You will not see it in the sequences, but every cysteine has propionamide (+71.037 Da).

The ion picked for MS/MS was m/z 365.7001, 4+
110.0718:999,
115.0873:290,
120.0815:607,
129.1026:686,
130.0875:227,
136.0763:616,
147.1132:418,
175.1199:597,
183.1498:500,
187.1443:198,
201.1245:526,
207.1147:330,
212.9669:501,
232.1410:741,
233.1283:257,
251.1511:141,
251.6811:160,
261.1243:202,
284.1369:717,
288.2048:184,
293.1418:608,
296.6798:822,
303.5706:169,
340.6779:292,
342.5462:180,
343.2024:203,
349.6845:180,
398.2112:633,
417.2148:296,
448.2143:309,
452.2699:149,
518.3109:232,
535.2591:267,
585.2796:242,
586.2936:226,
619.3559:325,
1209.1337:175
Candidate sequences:
1. YKPYLPLHTN[Deamidated]GR (0.98)
Modifications: deamidation on N10
Formula: C68H102N18O18
Precursor mass error: +6.4 ppm
Explained intensity: 48%
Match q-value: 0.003
Protein: Vacuolar protein sorting 13 homolog C (VPS13C, E1BPX1)
Observed mass: 1458.771 Da
Residues the ladder does not order: Y1-L5, T9-N10
Assigned peaks: 110.0718 is imm. H; 136.0763 is imm. Y; 175.1199 is y1; 232.1410 is y2; 233.1283 is int(PY-CO); 251.1511 is int(LH); 261.1243 is int(PY); 284.1369 is y5-H2O^2; 293.1418 is y5^2; 340.6779 is y6-H2O^2; 349.6845 is y6^2; 398.2112 is y7^2; 448.2143 is y4; 535.2591 is b4-NH3; 585.2796 is y5

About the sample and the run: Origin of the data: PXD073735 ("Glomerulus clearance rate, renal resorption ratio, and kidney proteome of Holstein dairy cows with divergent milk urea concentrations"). Sample source (organism): Bos taurus. The sample: strain: German Holstein; material: kidney cortex and medulla; medium: total mixed ration, 15% crude protein. Enzyme used for proteolysis: trypsin. The measurements were made on Q Exactive HF.